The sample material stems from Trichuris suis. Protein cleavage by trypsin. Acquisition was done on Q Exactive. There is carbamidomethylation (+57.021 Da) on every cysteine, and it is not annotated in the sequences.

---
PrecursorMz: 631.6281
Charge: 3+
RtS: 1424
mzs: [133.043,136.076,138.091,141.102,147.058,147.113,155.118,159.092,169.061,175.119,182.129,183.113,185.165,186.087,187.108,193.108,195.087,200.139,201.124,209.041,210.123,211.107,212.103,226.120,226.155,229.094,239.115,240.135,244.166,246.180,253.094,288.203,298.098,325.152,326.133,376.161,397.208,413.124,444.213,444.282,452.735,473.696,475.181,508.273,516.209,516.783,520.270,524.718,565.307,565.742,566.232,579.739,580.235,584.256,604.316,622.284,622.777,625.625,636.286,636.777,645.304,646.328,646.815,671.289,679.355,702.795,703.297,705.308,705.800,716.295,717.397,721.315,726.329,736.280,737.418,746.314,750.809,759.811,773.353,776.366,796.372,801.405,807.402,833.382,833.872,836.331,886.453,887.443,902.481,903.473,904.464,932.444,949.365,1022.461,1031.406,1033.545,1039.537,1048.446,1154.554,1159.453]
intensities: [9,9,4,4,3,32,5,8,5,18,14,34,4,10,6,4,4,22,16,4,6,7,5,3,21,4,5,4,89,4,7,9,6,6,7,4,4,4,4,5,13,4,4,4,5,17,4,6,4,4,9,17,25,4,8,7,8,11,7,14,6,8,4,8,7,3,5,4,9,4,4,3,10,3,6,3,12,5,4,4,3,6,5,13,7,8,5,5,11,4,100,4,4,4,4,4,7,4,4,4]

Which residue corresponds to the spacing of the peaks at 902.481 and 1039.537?
A gap of 137.056 fits histidine (H), residue mass 137.059.

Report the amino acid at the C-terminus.
The residue is lysine (K).

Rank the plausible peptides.
QVDVCHDHGQICSLPK
Confidence in the match: very high

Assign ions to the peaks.
y1 147.113
y2 244.166
y4 444.282
y5 604.316
y6 717.397
y8 902.481
y9 1039.537
y9^2+ 520.270
y10 1154.554
y12^2+ 726.329
y14^2+ 833.382
b9^2+ 524.718
y2-18 226.155
b2-18 210.123
b2-17 211.107
b3-18 325.152
b3-17 326.133
b5-18 584.256
b6-18 721.315
b7-18 836.331
b9-17 1031.406
b9-17^2+ 516.209
b10-17 1159.453
b10-18^2+ 579.739
b10-17^2+ 580.235
b11-18^2+ 636.286
b11-17^2+ 636.777
b12-18^2+ 716.295
b13-18^2+ 759.811
a2 200.139
precursor-18^3+ 625.625
internal-CHD 413.124
immonium C(cam) 133.043

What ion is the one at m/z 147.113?
The peak at m/z 147.113 comes from y1, that is, the last residue (K), charge 1+.

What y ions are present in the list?
y1, y2, y4, y5, y6, y8, y9, y10, y12 and y14.